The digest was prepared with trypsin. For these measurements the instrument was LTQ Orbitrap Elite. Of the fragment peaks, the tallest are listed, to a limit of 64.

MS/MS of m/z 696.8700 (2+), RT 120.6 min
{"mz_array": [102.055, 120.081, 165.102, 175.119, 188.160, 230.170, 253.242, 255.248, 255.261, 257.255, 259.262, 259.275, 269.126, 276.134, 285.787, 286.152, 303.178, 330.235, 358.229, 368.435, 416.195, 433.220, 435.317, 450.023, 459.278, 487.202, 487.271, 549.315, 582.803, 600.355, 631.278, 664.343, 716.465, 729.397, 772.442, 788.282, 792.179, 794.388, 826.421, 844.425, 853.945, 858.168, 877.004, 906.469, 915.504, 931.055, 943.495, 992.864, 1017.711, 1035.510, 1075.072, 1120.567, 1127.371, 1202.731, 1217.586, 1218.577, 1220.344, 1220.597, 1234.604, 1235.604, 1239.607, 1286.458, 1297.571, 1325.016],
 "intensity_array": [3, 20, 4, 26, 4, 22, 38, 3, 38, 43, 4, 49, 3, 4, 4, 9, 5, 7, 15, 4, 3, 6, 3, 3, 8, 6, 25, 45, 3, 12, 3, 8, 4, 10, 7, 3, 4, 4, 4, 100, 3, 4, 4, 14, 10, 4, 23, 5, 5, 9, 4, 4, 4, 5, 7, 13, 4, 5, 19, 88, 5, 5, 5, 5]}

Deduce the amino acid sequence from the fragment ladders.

Since the precursor at m/z 696.8700 has charge 2+, its neutral mass is 1391.725 Da.

y series read C-terminus first; origin at water plus a proton (19.018):
y1 175.119: +156.101 = R
y2 303.178: +128.059 = Q
y4 549.315: +246.137 = possibly F + V
y5 664.343: +115.028 = D
y7 906.469: +242.126 = possibly E + L/I
y8 1035.510: +129.041 = E
From: last y ion; to: whole peptide (MH+); difference: 357.22 = Q with the terminal +229.16

b-ion series, N-terminus onward, starting at 1.007 (a proton):
b1 358.229: +357.222 = Q with the terminal +229.16
b2 487.271: +129.042 = E
b3 600.355: +113.084 = L/I
b4 729.397: +129.042 = E
b5 844.425: +115.028 = D
b6 943.495: +99.070 = V
Spacing between the final b ion and MH+ minus water: 431.23 = a stretch that the mass alone does not identify

Across the two ladders, b 943.495 to the complement of y 303.178: 147.07 = F

We match the spectrum to [TMT6plex]-QEIEDVFQR, calculated mass 1391.725 Da. Note that the steps do not separate L from I.

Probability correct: 0.99
Fragment annotation:
844.43 → b(5)
549.32 → y(4)
175.12 → y(1)
487.27 → b(2)
943.50 → b(6)
230.17 → tag ion
120.08 → imm. F
358.23 → b(1)
906.47 → y(7)
600.36 → b(3)
729.40 → b(4)
915.50 → a(6)
1035.51 → y(8)
286.15 → y(2)-NH3
664.34 → y(5)
459.28 → a(2)
330.24 → a(1)
433.22 → y(3)-NH3
487.20 → int EIED
303.18 → y(2)
826.42 → b(5)-H2O
276.13 → int FQ
102.06 → imm. E